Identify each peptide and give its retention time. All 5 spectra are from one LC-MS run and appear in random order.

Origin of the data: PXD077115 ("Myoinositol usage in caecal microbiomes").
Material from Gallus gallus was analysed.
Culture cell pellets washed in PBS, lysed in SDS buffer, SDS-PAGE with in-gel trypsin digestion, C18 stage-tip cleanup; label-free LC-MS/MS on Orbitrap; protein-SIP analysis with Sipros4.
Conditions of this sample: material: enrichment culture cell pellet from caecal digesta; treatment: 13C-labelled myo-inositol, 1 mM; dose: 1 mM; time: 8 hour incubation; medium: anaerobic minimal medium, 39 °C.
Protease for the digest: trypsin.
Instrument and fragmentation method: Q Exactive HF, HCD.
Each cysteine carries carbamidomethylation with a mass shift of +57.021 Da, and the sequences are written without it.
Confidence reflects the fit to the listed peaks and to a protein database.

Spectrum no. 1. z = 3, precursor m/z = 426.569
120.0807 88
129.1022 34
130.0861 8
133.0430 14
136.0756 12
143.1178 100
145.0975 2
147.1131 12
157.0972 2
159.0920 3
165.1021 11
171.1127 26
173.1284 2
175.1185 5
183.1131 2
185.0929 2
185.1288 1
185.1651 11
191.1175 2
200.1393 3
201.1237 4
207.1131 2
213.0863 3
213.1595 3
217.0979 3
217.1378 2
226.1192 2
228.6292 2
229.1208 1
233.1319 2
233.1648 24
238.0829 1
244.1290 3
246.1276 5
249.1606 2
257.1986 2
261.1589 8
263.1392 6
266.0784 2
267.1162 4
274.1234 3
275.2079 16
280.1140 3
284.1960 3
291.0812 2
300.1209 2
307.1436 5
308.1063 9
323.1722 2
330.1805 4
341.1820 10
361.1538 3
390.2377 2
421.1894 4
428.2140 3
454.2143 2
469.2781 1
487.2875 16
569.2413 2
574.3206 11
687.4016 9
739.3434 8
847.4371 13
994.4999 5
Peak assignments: a2 143.1178 | immonium F 120.0807 | y1-H2O 129.1022 | b2 171.1127 | int IF-CO 233.1648 | y4 487.2875 | y2 275.2079 | immonium C(cam) 133.0430 | y7 847.4371 | y1 147.1131 | int VI-CO 185.1651 | y5 574.3206 | int PDK 341.1820 | y6 687.4016 | int FC 308.1063 | int IF 261.1589 | y1-NH3 130.0861 | int CL-CO 246.1276 | y8 994.4999 | int IFC 421.1894 | int LS 201.1237 | int VI 213.1595 | int DK 244.1290 | int PD 213.0863 | int CL 274.1234 | int CLS 361.1538 | b3 284.1960 | int FC-CO 280.1140 | int SPDK 428.2140 | y3 390.2377 | int SPD 300.1209 | int SP 185.0929 | int LS-H2O 183.1131 | int SP-CO 157.0972 | y2-H2O 257.1986 | int LS-CO 173.1284 | y4-H2O 469.2781
Top candidate: AVIFCLSPDKK [0.99]
Elution time: 27.4 minutes

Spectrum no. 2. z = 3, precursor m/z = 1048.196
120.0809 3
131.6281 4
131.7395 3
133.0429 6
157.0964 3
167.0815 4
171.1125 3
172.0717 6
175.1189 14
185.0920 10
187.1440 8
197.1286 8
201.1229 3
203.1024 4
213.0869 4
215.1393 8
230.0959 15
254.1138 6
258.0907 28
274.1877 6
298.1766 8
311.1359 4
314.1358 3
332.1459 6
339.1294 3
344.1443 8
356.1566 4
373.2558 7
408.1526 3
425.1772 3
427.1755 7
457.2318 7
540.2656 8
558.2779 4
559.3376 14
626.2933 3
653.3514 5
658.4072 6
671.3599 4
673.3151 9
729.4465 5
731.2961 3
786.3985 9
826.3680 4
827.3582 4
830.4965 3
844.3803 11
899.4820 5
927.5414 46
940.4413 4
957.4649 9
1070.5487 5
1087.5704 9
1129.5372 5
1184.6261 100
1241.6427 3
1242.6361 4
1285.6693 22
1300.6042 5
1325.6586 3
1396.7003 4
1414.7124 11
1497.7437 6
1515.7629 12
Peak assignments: y10 1184.6261 | y8 927.5414 | int PC 258.0907 | y11 1285.6693 | int PC-CO 230.0959 | y1 175.1189 | y4 559.3376 | y13 1515.7629 | y12 1414.7124 | b10 844.3803 | int PS 185.0920 | b11 957.4649 | y9 1087.5704 | int IT-CO 187.1440 | int IDD 344.1443 | int IT 215.1393 | int IT-H2O 197.1286 | y3 373.2558 | int IIDD 457.2318 | immonium C(cam) 133.0429 | y13-H2O 1497.7437 | y5 658.4072 | int TET 332.1459 | b2 172.0717 | y2 274.1877 | b12 1070.5487 | b14 1300.6042 | y6 729.4465 | b10-NH3 827.3582 | b4 356.1566 | y12-H2O 1396.7003 | b11-NH3 940.4413 | int PS-H2O 167.0815 | b10-H2O 826.3680 | b9 731.2961 | int PCPTAV 626.2933 | b4-NH3 339.1294 | int GI 171.1125 | int PS-CO 157.0964 | y7 830.4965 | b5-H2O 425.1772 | int TET-H2O 314.1358
Top candidate: GNPSSSSGGIIIDDITLTETPCPTAVWVVR [0.99]
Elution time: 45.5 minutes

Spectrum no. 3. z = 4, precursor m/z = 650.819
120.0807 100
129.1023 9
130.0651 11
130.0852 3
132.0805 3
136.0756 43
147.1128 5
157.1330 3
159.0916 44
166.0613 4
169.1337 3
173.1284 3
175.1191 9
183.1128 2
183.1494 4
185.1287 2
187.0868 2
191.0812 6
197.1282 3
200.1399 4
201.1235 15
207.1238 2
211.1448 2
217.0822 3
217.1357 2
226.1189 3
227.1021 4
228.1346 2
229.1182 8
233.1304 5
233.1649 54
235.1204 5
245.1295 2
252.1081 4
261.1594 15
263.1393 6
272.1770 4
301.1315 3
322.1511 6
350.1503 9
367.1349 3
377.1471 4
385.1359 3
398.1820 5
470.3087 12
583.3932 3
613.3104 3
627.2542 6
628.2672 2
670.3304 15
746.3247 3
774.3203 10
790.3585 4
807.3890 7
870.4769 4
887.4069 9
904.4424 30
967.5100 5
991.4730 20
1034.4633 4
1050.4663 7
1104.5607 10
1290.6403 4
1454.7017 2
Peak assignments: immonium F 120.0807 | a2 233.1649 | immonium W 159.0916 | immonium Y 136.0756 | y7 904.4424 | y8 991.4730 | y5 670.3304 | int LS 201.1235 | b2 261.1594 | int PYHNDF 774.3203 | y9 1104.5607 | y1 175.1191 | int YW 350.1503 | b7 887.4069 | y6 807.3890 | int PYHND 627.2542 | int SPH 322.1511 | int PYH 398.1820 | int PH 235.1204 | y6-NH3 790.3585 | y10 1290.6403 | int NDF 377.1471 | b8 1034.4633 | int HN 252.1081 | int YH 301.1315 | y4 613.3104 | int LS-CO 173.1284 | int HND 367.1349 | int FP 245.1295 | int LS-H2O 183.1128 | int FP-CO 217.1357 | int PH-CO 207.1238
Top candidate: IFPYHNDFIYWLSPHGYQFR [0.99]
Elution time: 43.4 minutes

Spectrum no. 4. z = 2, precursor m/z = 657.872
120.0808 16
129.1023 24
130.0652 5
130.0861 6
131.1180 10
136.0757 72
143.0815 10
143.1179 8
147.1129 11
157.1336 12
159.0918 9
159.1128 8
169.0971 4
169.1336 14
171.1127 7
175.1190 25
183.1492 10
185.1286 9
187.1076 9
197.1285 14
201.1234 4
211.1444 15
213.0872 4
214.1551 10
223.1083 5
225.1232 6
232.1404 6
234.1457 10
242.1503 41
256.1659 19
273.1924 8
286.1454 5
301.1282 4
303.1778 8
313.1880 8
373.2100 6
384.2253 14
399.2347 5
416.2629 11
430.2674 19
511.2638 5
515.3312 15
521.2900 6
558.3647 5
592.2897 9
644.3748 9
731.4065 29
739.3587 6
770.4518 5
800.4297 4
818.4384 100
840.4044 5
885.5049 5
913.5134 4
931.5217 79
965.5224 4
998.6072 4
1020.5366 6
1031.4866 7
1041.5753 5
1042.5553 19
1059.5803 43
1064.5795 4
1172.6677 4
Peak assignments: y7 818.4384 | y8 931.5217 | y9 1059.5803 | int IQ 242.1503 | y6 731.4065 | y1 175.1190 | y9-NH3 1042.5553 | b3 256.1659 | y4 515.3312 | b4 384.2253 | int AI-CO 157.1336 | y3 416.2629 | int IQ-CO 214.1551 | b2 143.0815 | y5 644.3748 | int AI 185.1286 | int AIQ 313.1880 | y2 303.1778 | y9-H2O²⁺ 521.2900 | y3-NH3 399.2347 | y9-H2O 1041.5753 | y8-H2O 913.5134 | int LS 201.1234 | y10 1172.6677
Top candidate: AAIQLSSEVLQR [0.99]
Elution time: 28.6 minutes

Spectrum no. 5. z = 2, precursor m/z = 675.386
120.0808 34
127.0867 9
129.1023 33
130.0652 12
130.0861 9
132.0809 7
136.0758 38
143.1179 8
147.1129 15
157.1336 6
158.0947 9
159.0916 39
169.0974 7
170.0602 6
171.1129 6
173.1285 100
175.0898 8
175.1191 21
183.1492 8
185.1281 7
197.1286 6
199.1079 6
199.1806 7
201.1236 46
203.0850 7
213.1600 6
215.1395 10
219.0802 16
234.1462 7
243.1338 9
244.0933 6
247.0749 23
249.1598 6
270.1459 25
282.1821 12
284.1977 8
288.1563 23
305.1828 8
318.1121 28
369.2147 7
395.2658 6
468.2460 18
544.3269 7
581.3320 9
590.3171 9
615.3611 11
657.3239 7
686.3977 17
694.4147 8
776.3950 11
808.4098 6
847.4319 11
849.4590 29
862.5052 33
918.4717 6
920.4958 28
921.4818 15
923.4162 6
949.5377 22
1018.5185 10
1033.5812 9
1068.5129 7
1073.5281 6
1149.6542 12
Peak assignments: a2 173.1285 | b2 201.1236 | immonium Y 136.0758 | y8 862.5052 | y1-H2O 129.1023 | b3-H2O 270.1459 | b3 288.1563 | y9 949.5377 | y4 468.2460 | y1 147.1129 | y11 1149.6542 | int PAL 282.1821 | y5 581.3320 | y1-NH3 130.0861 | y6 694.4147 | y3 305.1828 | int LSPA 369.2147 | int PALI 395.2658
Top candidate: SLSLSPALIYSAK [0.99]
Elution time: 36.0 minutes